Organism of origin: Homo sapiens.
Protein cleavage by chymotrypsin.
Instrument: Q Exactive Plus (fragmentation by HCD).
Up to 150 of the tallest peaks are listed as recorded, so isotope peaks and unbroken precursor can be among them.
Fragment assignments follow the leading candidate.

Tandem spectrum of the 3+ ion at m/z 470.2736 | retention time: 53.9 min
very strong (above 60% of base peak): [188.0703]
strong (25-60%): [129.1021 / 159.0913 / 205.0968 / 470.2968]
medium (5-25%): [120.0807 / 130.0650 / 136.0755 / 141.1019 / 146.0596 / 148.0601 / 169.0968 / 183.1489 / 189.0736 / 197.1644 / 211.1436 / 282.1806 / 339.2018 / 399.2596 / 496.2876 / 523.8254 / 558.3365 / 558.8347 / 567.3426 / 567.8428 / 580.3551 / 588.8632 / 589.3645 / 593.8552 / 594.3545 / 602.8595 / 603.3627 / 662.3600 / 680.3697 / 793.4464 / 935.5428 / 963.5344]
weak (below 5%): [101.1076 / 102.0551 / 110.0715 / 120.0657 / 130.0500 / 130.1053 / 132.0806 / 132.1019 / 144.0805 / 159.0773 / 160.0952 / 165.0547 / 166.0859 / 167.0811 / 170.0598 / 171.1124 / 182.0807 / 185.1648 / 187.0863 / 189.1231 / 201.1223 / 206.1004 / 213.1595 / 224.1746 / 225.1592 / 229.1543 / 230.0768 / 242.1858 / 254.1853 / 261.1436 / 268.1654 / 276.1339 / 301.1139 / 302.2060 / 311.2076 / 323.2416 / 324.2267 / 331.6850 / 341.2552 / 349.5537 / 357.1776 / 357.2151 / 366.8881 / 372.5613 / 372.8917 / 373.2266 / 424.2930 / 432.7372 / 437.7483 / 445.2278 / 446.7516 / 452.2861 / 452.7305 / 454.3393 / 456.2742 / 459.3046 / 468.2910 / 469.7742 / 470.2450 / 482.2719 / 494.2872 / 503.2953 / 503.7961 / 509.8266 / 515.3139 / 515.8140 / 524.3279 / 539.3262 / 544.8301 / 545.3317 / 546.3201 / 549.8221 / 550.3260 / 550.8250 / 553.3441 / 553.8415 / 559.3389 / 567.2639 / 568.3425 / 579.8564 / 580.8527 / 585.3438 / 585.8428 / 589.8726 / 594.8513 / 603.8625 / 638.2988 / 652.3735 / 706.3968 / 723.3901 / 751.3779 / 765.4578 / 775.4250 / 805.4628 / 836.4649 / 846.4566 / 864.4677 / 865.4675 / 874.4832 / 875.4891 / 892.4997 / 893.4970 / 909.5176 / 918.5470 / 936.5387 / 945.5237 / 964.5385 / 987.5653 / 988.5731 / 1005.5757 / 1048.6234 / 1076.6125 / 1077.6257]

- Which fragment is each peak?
  y1 +W (205.0968), y2 +A (276.1339), b2 +KL (242.1858), b3 +V (341.2552), b4 +L (454.3393), b8^2+ (459.3046), b9^2+ +E (523.8254), b10^2+ +S (567.3426), b11^2+ +A (602.8595), y1-18 (187.0863), b2-18 (224.1746), b2-17 (225.1592), b3-18 (323.2416), b3-17 (324.2267), b9-17^2+ (515.3139), b10-18^2+ (558.3365), b11-18^2+ (593.8552), a1 (101.1076), Imm-E (102.0551), Imm-H (110.0715), Imm-W (159.0913), Imm-W 13C (160.0952), y1 13C (206.1004), b9-17^2+ 13C (515.8140), b9^2+ 13C (524.3279), b10-18^2+ 13C (558.8347), b10-18^2+ 13C2 (559.3389), b10^2+ 13C (567.8428), b10^2+ 13C2 (568.3425), b11-18^2+ 13C (594.3545), b11-18^2+ 13C2 (594.8513), b11^2+ 13C (603.3627), b11^2+ 13C2 (603.8625)

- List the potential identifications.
  KLVLIRHGESAW (firm, 99%)

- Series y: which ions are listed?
  y1 and y2.